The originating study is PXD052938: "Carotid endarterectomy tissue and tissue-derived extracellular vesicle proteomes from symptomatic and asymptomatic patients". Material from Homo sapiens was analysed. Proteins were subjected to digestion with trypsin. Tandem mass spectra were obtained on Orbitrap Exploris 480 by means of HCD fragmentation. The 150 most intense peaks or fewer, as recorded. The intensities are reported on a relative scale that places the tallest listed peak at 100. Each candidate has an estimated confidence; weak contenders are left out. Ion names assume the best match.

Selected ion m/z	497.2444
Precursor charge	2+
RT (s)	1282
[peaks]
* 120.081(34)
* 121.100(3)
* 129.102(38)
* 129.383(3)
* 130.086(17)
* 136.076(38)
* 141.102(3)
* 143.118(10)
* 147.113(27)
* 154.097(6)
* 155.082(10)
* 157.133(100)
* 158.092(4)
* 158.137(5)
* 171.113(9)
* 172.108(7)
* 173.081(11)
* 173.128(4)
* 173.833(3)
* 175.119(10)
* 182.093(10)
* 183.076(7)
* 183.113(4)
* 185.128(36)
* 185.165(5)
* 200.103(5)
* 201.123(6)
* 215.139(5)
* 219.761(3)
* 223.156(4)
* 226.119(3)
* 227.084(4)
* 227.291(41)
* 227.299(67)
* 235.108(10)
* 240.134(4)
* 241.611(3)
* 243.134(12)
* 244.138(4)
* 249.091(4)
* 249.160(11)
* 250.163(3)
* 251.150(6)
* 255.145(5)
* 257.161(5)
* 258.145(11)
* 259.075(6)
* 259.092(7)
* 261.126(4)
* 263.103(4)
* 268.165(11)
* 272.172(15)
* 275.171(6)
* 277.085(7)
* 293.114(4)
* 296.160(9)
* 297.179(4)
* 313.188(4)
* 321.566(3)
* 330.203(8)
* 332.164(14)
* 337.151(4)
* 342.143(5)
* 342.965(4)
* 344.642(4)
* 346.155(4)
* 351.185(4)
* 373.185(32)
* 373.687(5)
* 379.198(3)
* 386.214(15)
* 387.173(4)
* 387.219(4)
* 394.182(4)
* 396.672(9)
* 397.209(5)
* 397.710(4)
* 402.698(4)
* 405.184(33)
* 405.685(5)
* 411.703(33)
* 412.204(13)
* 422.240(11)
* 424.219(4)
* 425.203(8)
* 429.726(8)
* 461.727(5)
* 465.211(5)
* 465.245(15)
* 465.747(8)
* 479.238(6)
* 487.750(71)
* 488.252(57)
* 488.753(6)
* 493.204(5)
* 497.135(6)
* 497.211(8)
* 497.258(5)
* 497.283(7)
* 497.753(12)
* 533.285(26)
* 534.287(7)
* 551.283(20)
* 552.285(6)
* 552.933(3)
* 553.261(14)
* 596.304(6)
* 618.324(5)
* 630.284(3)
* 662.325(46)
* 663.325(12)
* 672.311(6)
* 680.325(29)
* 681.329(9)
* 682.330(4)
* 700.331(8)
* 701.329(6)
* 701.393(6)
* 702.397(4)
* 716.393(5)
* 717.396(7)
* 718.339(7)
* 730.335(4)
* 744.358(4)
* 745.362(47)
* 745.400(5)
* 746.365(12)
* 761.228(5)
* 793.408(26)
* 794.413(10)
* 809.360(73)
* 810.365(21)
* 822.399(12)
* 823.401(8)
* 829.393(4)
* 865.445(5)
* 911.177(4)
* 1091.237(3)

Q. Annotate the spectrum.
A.
175.119  y1 +R
272.172  y2 +P
386.214  y3 +N
533.285  y4 +F
662.325  y5 +E
809.360  y6 +M(+15.99)
405.184  y6++
461.727  y7++ +I
185.128  b2 +AI
332.164  b3 +M(+15.99)
158.092  y1-NH3
255.145  y2-NH3
745.362  y6-CH4SO
373.185  y6-CH4SO++
396.672  y6-NH3++
429.726  y7-CH4SO++
268.165  b3-CH4SO
397.209  b4-CH4SO
157.133  a2
465.245  precursor-CH4SO++
120.081  immonium F
158.137  a2 isotope
373.687  y6-CH4SO++ isotope
387.219  y3 isotope
405.685  y6++ isotope
465.747  precursor-CH4SO++ isotope
534.287  y4 isotope
663.325  y5 isotope
746.365  y6-CH4SO isotope
810.365  y6 isotope

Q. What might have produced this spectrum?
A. AIM(+15.99)EFNPR, probability 99%
Probable second peptide in the scan: QALEEFQK, 2+, precursor 496.76. Ions: y1 147.113, b2 200.103, y2 275.171, b3 313.188, y3 422.240, y4 551.283, y5 680.325, b6 718.339, y6 793.408